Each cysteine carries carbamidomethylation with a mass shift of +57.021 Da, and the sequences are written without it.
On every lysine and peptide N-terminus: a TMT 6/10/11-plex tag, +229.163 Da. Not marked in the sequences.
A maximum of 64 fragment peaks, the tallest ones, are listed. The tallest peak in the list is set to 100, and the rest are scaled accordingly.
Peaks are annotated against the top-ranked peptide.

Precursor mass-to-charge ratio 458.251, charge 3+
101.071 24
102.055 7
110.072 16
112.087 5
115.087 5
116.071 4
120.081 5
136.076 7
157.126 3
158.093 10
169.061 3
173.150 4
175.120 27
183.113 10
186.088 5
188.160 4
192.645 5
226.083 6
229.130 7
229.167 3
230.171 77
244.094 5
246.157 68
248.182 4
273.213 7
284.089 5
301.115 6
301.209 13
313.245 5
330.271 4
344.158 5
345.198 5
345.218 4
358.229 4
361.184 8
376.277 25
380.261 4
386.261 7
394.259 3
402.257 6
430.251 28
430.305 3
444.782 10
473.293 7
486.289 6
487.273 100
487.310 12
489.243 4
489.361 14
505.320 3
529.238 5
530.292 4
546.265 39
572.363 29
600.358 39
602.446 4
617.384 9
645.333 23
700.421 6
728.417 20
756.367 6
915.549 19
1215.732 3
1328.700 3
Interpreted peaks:
| m/z | ion |
|---|---|
| 101.071 | imm Q |
| 102.055 | imm E |
| 112.087 | imm R-NH3 |
| 158.093 | y1-NH3 |
| 175.120 | y1 |
| 186.088 | int. GQ |
| 229.130 | y2-NH3 |
| 230.171 | tag ion |
| 244.094 | int. QD |
| 246.157 | y2 |
| 273.213 | a1 |
| 301.115 | int. GQD |
| 301.209 | b1 |
| 344.158 | y3-NH3 |
| 361.184 | y3 |
| 402.257 | a2 |
| 430.251 | b2 |
| 487.273 | b3 |
| 489.243 | y4 |
| 529.238 | y5-NH3 |
| 546.265 | y5 |
| 572.363 | a4 |
| 600.358 | b4 |
| 645.333 | y6 |
| 700.421 | a5 |
| 728.417 | b5 |
| 756.367 | y7-NH3 |
Call: AEGLQVGQDAR
Conf.: 99%
Elemental formula: C54[13C]4H98N17[15N]O20; Explained intensity: 71%; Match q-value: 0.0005; Taxon: Homo sapiens; Measured neutral mass: 1371.731 Da

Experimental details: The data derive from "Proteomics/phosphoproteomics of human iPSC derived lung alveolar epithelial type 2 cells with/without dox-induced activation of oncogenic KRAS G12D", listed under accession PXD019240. The sample is from Homo sapiens. The enzyme used for digestion was trypsin. Spectra were acquired on Q Exactive HF-X. The peak lists were processed by MaxQuant, which moves fragments of known charge to their 1+ m/z.